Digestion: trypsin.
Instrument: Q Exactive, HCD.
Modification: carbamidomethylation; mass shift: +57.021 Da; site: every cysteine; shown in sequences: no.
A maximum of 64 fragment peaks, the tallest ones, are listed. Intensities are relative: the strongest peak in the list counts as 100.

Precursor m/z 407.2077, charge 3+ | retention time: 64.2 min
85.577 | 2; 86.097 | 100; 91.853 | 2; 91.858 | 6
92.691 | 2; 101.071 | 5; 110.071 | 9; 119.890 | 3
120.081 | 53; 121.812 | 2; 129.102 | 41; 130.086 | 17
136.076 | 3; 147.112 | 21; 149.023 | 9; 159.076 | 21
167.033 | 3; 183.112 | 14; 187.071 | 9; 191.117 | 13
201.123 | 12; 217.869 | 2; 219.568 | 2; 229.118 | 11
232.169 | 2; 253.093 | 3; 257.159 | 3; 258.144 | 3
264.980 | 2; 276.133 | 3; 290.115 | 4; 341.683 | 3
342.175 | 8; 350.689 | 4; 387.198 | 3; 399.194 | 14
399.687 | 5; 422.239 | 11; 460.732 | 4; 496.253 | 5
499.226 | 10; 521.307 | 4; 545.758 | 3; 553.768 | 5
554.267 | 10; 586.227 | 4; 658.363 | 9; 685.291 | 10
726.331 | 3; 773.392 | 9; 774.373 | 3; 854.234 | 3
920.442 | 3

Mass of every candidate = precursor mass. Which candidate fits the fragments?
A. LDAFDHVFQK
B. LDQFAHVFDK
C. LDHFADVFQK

Candidate A.

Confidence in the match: 0.99
Peak identities: 86.10 immonium L/I, 101.07 immonium Q, 110.07 immonium H, 120.08 immonium F, 129.10 y1-H2O, 130.09 y1-NH3, 147.11 y1, 159.08 DA-CO internal, 187.07 DA internal, 201.12 a2, 229.12 b2, 253.09 DH internal, 257.16 y2-H2O, 258.14 y2-NH3, 276.13 FQ internal, 387.20 y6++, 399.69 b7++, 422.24 y3, 460.73 y7++, 496.25 y8++, 499.23 FDHV internal, 521.31 y4, 553.77 y9++, 658.36 y5, 773.39 y6